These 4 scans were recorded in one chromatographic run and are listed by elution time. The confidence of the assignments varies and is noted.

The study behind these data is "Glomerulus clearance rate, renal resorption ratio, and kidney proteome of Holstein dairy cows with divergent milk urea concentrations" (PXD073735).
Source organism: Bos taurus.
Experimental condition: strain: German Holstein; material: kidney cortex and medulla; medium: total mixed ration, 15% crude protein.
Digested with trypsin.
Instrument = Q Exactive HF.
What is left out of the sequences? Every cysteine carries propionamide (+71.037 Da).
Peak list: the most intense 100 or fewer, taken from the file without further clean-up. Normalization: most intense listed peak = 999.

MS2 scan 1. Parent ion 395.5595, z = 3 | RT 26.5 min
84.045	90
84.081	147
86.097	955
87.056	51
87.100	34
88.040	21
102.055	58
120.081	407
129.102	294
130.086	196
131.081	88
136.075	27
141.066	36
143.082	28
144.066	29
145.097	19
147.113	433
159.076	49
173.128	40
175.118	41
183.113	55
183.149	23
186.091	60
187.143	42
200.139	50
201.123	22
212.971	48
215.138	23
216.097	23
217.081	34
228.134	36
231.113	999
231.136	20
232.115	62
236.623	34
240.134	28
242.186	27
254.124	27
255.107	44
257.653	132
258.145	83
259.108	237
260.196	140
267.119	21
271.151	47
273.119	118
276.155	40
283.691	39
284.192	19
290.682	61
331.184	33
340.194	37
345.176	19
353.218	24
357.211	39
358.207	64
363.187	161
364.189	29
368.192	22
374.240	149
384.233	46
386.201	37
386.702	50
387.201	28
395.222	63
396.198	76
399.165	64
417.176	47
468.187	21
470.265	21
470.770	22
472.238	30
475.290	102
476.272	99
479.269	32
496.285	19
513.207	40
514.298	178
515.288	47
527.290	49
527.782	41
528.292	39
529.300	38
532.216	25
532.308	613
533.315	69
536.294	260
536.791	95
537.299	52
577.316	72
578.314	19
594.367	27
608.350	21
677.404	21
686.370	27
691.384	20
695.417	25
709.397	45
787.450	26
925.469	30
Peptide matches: no confident match

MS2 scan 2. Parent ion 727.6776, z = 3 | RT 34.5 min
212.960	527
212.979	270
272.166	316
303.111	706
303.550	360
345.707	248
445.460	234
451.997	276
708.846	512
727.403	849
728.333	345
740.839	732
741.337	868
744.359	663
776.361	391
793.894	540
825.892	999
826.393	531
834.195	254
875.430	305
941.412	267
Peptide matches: no peptide assigned

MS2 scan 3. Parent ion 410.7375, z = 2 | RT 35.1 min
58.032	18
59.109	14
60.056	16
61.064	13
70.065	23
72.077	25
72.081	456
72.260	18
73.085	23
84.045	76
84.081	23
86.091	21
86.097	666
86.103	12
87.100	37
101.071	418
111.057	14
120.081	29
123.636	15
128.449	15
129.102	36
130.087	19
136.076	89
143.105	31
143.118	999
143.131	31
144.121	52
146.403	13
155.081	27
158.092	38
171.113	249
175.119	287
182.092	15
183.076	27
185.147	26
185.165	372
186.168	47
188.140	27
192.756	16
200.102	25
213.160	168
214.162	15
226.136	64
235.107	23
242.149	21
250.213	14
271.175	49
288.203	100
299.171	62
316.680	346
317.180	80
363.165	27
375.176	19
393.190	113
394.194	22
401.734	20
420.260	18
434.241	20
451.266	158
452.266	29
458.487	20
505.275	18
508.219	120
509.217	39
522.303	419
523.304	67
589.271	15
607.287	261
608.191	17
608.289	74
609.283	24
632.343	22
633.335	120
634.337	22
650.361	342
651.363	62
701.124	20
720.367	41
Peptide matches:
- GLQAYIR | probable
Precursor mass error: +0.2 ppm; Residues whose order the peaks leave open: G1-L2
Ion assignments: 175.119: y1, 288.203: y2, 451.266: y3, 522.303: y4, 650.361: y5, 171.113: b2, 299.171: b3, 158.092: y1-17, 434.241: y3-17, 505.275: y4-17, 633.335: y5-17, 143.118: a2, 271.175: a3, 401.734: p-18^2, 200.102: int(QA), 235.107: int(AY), 242.149: int(LQ), 363.165: int(QAY), 84.045: imm(Q-17), 86.097: imm(L/I), 101.071: imm(Q), 136.076: imm(Y), 87.100: imm(L/I) isotope, 144.121: a2 isotope, 452.266: y3 isotope, 523.304: y4 isotope, 634.337: y5-17 isotope, 651.363: y5 isotope
Probably mixed in: VLVDMSR, charge 2, m/z 410.22; its peaks: 213.160: b2, 393.190: y3, 508.219: y4, 607.287: y5, 720.367: y6

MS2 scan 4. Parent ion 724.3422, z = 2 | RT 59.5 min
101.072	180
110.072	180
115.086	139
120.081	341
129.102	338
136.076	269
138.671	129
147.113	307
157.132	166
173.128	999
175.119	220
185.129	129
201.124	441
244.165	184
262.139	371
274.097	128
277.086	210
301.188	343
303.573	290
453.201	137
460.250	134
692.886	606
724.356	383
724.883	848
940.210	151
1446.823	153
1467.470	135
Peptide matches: unidentified